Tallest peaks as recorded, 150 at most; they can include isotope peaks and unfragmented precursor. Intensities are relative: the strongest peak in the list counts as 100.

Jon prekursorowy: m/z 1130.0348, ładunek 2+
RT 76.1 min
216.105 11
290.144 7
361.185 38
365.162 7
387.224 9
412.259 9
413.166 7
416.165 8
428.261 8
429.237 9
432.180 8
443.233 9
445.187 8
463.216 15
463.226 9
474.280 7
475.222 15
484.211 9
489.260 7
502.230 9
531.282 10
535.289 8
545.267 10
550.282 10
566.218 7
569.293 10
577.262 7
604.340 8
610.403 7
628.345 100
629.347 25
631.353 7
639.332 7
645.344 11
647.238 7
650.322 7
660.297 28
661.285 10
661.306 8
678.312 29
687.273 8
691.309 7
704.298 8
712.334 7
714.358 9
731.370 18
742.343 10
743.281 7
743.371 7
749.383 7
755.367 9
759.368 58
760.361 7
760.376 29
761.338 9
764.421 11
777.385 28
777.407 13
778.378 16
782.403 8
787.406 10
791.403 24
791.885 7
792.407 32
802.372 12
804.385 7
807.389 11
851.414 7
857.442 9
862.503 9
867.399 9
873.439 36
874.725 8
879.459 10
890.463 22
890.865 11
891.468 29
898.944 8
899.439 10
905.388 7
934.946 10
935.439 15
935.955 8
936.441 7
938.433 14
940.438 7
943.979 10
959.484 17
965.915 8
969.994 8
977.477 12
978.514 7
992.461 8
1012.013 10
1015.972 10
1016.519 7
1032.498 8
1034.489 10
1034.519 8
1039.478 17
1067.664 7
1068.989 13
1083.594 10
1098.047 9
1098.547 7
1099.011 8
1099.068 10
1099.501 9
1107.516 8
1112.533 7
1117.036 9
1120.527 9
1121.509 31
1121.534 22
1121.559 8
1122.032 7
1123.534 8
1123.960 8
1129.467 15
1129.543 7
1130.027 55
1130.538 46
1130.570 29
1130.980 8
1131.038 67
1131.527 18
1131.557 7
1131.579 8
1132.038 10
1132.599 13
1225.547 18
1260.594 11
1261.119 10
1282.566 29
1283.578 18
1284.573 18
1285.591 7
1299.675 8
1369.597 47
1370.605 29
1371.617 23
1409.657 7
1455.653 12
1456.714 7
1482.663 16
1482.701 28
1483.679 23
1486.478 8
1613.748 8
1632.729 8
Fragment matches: 290.144 [y(2)]; 361.185 [y(3)]; 531.282 [y(5)]; 628.345 [y(6)]; 791.403 [y(7)]; 938.433 [y(8)]; 1039.478 [y(9)]; 1225.547 [y(11)]; 1282.566 [y(12)]; 1369.597 [y(13)]; 1482.701 [y(14)]; 898.944 [y(17)^2]; 1015.972 [y(19)^2]; 463.216 [b(4)]; 577.262 [b(5)]; 678.312 [b(6)]; 777.385 [b(7)]; 890.463 [b(8)]; 977.477 [b(9)]; 1034.519 [b(10)]; 660.297 [b(6)-H2O]; 661.285 [b(6)-NH3]; 759.368 [b(7)-H2O]; 760.361 [b(7)-NH3]; 873.439 [b(8)-NH3]; 959.484 [b(9)-H2O]; 1016.519 [b(10)-H2O]; 749.383 [a(7)]; 1121.509 [parent-NH3^2]; 1130.027 [parent^2]; 629.347 [y(6) M+1]; 661.306 [b(6)-H2O M+1]; 760.376 [b(7)-H2O M+1]; 899.439 [y(17)^2 M+1]; 1130.538 [parent^2 M+1]; 1131.038 [parent^2 M+2]; 1283.578 [y(12) M+1]; 1284.573 [y(12) M+2]; 1370.605 [y(13) M+1]; 1371.617 [y(13) M+2]
Putative IDs:
* DLYANTVLSGGT[Formyl]TM[Oxidation]YPGIADR	very likely, 85%
* another sequence or form	long shot, 15%
Modifications: formylation on T12 and oxidation on M14; Molecular formula: C97H151N25O35S; Precursor error: +1.1 ppm; Intensity explained: 48%; Precursor neutral mass: 2258.055 Da; Order taken from the database: D1-L2, Y3-A4, G11-T12, G17-I18, D20-R21

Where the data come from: Source species: Homo sapiens. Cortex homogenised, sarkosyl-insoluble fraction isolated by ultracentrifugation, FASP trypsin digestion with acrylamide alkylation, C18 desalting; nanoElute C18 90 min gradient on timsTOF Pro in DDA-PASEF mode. Sample details: material: cerebral cortex; clinical group: chronic traumatic encephalopathy; extract: sarkosyl-insoluble fraction. The peptides result from digestion with trypsin. Tandem mass spectra were obtained on timsTOF Pro.